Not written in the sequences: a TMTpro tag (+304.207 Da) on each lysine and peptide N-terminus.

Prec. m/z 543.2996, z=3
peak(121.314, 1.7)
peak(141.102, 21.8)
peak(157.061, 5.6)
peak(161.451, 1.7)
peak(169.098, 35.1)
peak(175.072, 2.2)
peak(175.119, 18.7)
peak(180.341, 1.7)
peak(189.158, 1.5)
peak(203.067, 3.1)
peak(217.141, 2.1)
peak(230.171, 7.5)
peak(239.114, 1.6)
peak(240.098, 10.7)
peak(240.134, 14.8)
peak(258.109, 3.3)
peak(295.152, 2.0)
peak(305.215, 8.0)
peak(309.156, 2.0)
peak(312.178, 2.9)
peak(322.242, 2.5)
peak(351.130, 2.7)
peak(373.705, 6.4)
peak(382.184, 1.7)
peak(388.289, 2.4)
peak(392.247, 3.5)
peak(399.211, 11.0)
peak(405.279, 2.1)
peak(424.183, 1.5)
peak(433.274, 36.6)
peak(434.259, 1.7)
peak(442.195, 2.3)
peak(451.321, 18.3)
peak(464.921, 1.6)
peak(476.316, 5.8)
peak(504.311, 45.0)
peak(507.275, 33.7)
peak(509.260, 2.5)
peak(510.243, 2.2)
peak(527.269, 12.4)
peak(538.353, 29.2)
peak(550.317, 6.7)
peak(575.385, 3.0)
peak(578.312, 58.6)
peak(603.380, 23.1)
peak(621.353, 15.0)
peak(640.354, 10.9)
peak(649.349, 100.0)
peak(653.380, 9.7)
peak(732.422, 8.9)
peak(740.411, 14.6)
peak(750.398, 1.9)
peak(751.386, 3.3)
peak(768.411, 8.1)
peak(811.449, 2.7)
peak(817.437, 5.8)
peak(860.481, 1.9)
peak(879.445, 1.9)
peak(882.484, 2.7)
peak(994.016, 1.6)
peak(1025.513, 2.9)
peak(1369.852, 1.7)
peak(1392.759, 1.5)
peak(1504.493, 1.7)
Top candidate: QAVEQQIQSHR
P(correct): 99%
PTMs: only the fixed ones
Intensity explained: 33%
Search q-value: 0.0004
Protein: Kinesin-1 heavy chain (Kif5b, Q2PQA9)
Location: 699-709
Organism: Rattus norvegicus
Annotation:
peak(121.314, 1.7) ?
peak(141.102, 21.8) ?
peak(157.061, 5.6) ?
peak(161.451, 1.7) ?
peak(169.098, 35.1) ?
peak(175.072, 2.2) ?
peak(175.119, 18.7) y1
peak(180.341, 1.7) ?
peak(189.158, 1.5) ?
peak(203.067, 3.1) ?
peak(217.141, 2.1) ?
peak(230.171, 7.5) ?
peak(239.114, 1.6) ?
peak(240.098, 10.7) ?
peak(240.134, 14.8) ?
peak(258.109, 3.3) ?
peak(295.152, 2.0) y2-NH3
peak(305.215, 8.0) whole tag
peak(309.156, 2.0) ?
peak(312.178, 2.9) y2
peak(322.242, 2.5) ?
peak(351.130, 2.7) ?
peak(373.705, 6.4) ?
peak(382.184, 1.7) y3-NH3
peak(388.289, 2.4) ?
peak(392.247, 3.5) ?
peak(399.211, 11.0) y3
peak(405.279, 2.1) a1
peak(424.183, 1.5) ?
peak(433.274, 36.6) b1
peak(434.259, 1.7) ?
peak(442.195, 2.3) ?
peak(451.321, 18.3) ?
peak(464.921, 1.6) ?
peak(476.316, 5.8) a2
peak(504.311, 45.0) b2
peak(507.275, 33.7) ?
peak(509.260, 2.5) y4-H2O
peak(510.243, 2.2) y4-NH3
peak(527.269, 12.4) y4
peak(538.353, 29.2) ?
peak(550.317, 6.7) ?
peak(575.385, 3.0) a3
peak(578.312, 58.6) ?
peak(603.380, 23.1) b3
peak(621.353, 15.0) ?
peak(640.354, 10.9) y5
peak(649.349, 100.0) ?
peak(653.380, 9.7) ?
peak(732.422, 8.9) b4
peak(740.411, 14.6) ?
peak(750.398, 1.9) y6-H2O
peak(751.386, 3.3) y6-NH3
peak(768.411, 8.1) y6
peak(811.449, 2.7) ?
peak(817.437, 5.8) ?
peak(860.481, 1.9) b5
peak(879.445, 1.9) y7-NH3
peak(882.484, 2.7) ?
peak(994.016, 1.6) ?
peak(1025.513, 2.9) y8
peak(1369.852, 1.7) ?
peak(1392.759, 1.5) ?
peak(1504.493, 1.7) ?

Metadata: The analysed material came from Rattus norvegicus. Experimental condition: material: whole brain. enzyme=trypsin. Which instrument and fragmentation? Orbitrap Fusion and HCD.